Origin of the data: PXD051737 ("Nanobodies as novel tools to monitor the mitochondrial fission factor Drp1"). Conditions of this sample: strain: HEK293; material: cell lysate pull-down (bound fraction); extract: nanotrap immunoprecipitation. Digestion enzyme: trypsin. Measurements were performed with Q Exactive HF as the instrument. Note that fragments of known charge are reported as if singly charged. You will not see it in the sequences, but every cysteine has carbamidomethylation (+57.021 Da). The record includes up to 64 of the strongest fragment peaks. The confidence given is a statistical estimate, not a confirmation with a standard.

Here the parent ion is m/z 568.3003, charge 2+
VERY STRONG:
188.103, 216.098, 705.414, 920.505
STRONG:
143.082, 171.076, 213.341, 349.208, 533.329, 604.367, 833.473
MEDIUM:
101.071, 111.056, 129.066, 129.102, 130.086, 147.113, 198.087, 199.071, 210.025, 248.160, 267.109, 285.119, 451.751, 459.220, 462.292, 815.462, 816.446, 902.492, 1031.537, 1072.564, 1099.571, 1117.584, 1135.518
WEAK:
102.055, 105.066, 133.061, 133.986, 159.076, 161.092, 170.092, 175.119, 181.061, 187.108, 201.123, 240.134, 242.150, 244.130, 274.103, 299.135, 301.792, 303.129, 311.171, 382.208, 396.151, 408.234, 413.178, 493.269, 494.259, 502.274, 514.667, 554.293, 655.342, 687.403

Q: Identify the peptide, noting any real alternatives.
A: NTSQTAAITTK, high

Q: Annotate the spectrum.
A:
- 101.071: Q immonium
- 129.102: y1-H2O
- 130.086: y1-NH3
- 143.082: int. AA
- 147.113: y1
- 188.103: a2
- 198.087: b2-H2O
- 199.071: b2-NH3
- 216.098: b2
- 244.130: int. TAA
- 248.160: y2
- 285.119: b3-H2O
- 303.129: b3
- 349.208: y3
- 408.234: y8-H2O^2
- 413.178: b4-H2O
- 451.751: y9-H2O^2
- 462.292: y4
- 502.274: y10-H2O^2
- 533.329: y5
- 604.367: y6
- 687.403: y7-H2O
- 705.414: y7
- 815.462: y8-H2O
- 816.446: y8-NH3
- 833.473: y8
- 902.492: y9-H2O
- 920.505: y9

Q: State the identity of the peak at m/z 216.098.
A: m/z 216.098 is due to b2, that is, the first 2 residues (NT), charge 1+.

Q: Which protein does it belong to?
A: Serine/threonine-protein phosphatase 4 regulatory subunit 3A (PPP4R3A, Q6IN85), residues 787 to 797.